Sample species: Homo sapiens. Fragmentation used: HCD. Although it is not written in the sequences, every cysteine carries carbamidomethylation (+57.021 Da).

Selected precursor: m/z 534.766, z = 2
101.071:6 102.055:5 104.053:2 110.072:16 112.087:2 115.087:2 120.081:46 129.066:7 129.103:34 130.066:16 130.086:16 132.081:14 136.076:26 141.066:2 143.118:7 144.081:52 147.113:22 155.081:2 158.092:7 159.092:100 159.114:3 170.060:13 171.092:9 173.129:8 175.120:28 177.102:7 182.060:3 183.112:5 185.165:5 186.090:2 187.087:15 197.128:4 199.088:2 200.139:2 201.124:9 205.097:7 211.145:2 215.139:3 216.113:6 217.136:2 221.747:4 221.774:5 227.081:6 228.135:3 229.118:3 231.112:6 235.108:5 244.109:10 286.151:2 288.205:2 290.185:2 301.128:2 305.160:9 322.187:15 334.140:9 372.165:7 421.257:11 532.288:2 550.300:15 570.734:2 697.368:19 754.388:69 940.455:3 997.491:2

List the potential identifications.
  AGWGFEVFR, probability 99%

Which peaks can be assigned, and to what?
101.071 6 a2
102.055 5 imm(E)
104.053 2 none
110.072 16 none
112.087 2 imm(R-NH3)
115.087 2 none
120.081 46 imm(F)
129.066 7 b2
129.103 34 none
130.066 16 none
130.086 16 none
132.081 14 none
136.076 26 none
141.066 2 none
143.118 7 none
144.081 52 none
147.113 22 none
155.081 2 none
158.092 7 y1-NH3
159.092 100 imm(W)
159.114 3 none
170.060 13 none
171.092 9 none
173.129 8 none
175.120 28 y1
177.102 7 internal-GF-CO
182.060 3 none
183.112 5 none
185.165 5 none
186.090 2 none
187.087 15 none
197.128 4 none
199.088 2 none
200.139 2 none
201.124 9 internal-EV-CO
205.097 7 internal-GF
211.145 2 none
215.139 3 none
216.113 6 internal-GW-CO
217.136 2 none
221.747 4 none
221.774 5 none
227.081 6 none
228.135 3 none
229.118 3 internal-EV
231.112 6 none
235.108 5 none
244.109 10 internal-GW
286.151 2 none
288.205 2 none
290.185 2 none
301.128 2 internal-GWG
305.160 9 y2-NH3
322.187 15 y2
334.140 9 internal-GFE
372.165 7 b4
421.257 11 y3
532.288 2 y4-H2O
550.300 15 y4
570.734 2 none
697.368 19 y5
754.388 69 y6
940.455 3 none
997.491 2 y8

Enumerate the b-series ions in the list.
b2 and b4.

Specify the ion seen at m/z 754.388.
m/z 754.388 = y6; the last 6 residues (GFEVFR), charge 1+.

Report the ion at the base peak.
The ion imm(W) accounts for m/z 159.092: the immonium ion of tryptophan.

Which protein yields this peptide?
Aquaporin-9 (AQP9, O43315), residues 230 to 238.